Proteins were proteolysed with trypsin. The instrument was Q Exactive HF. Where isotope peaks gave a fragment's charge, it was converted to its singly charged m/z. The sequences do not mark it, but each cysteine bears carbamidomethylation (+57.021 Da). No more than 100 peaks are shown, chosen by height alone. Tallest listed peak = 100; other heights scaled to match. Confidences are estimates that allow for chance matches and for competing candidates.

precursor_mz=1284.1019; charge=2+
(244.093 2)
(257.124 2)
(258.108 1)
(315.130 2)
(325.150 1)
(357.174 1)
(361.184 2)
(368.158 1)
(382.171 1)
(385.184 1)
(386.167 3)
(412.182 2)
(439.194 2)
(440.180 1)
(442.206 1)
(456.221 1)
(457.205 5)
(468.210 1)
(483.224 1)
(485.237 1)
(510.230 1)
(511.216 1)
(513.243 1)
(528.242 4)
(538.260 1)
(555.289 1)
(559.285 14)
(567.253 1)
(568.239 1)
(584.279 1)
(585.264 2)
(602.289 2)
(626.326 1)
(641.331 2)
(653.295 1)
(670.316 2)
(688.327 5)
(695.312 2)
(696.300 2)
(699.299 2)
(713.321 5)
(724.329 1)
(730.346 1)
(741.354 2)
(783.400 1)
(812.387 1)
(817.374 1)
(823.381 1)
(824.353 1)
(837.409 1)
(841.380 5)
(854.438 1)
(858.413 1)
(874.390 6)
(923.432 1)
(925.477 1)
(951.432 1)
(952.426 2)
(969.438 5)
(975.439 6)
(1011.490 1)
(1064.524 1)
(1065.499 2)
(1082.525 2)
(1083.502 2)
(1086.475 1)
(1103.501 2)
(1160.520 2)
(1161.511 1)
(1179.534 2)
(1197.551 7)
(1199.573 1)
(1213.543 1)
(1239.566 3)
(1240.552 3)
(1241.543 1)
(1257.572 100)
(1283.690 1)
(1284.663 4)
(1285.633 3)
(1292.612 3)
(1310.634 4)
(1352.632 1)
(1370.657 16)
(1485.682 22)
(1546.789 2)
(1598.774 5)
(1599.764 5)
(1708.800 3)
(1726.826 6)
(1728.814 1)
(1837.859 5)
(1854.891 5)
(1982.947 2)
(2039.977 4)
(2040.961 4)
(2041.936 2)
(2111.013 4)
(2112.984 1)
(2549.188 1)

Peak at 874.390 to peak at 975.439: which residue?
The residue matching the gap of 101.049 is threonine (T), residue mass 101.048.

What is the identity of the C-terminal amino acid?
R, that is, arginine.

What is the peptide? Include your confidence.
AADQAAGQQQIDIPGQTGEEPTGER [99%]

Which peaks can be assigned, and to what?
244.093 is int. DQ; 257.124 is int. QQ; 258.108 is b3; 315.130 is int. ADQ; 357.174 is int. QID; 361.184 is y3; 368.158 is b4-H2O; 385.184 is int. QQQ; 386.167 is b4; 439.194 is b5-H2O; 440.180 is b5-NH3; 442.206 is int. GQQQ; 457.205 is b5; 485.237 is int. QQID; 510.230 is b6-H2O; 511.216 is b6-NH3; 528.242 is b6; 559.285 is y5; 567.253 is b7-H2O; 568.239 is b7-NH3; 585.264 is b7; 670.316 is y6-H2O; 688.327 is y6; 695.312 is b8-H2O; 696.300 is b8-NH3; 713.321 is b8; 817.374 is y7; 824.353 is b9-NH3; 841.380 is b9; 874.390 is y8; 951.432 is b10-H2O; 969.438 is b10; 975.439 is y9; 1011.490 is y19-H2O²⁺; 1065.499 is b11-NH3; 1082.525 is b11; 1086.475 is y10-NH3; 1103.501 is y10; 1160.520 is y11; 1179.534 is b12-H2O; 1197.551 is b12; 1239.566 is y12-H2O; 1240.552 is y12-NH3; 1257.572 is y12; 1310.634 is b13; 1370.657 is y13; 1485.682 is y14; 1598.774 is y15; 1599.764 is y15 isotope; 1726.826 is y16; 1837.859 is y17-NH3; 1854.891 is y17; 1982.947 is y18; 2039.977 is y19; 2111.013 is y20

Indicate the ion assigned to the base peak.
The ion y12 gives the peak at m/z 1257.572; it corresponds to the last 12 residues (PGQTGEEPTGER), charge 1+.

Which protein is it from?
Transcription termination factor Rho (rho, A0ABY3YY75), residues 120 to 144.